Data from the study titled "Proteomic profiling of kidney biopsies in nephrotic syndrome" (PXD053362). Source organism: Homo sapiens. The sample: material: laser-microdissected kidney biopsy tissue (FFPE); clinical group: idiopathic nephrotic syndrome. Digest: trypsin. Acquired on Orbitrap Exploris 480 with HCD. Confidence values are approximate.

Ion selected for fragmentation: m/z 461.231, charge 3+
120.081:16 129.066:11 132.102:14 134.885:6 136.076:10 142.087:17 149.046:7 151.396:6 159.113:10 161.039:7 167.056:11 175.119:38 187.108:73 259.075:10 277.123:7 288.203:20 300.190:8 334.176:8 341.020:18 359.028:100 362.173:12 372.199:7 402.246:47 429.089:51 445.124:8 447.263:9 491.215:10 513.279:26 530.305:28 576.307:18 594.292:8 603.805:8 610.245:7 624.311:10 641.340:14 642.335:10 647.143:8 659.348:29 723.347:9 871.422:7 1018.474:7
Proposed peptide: IK[Carboxymethyl]FEM[Oxidation]EQNLR
Estimated confidence: 0.70
Observed mass: 1380.671 Da
Peaks accounted for: 120.081 (Imm-F), 142.087 (b2-NH3(2+)), 175.119 (y1), 288.203 (y2), 300.190 (b2), 362.173 (b5(2+)), 402.246 (y3), 447.263 (b3), 513.279 (y4-NH3), 530.305 (y4), 576.307 (b4), 641.340 (y5-H2O), 659.348 (y5), 871.422 (y7-CH4SO)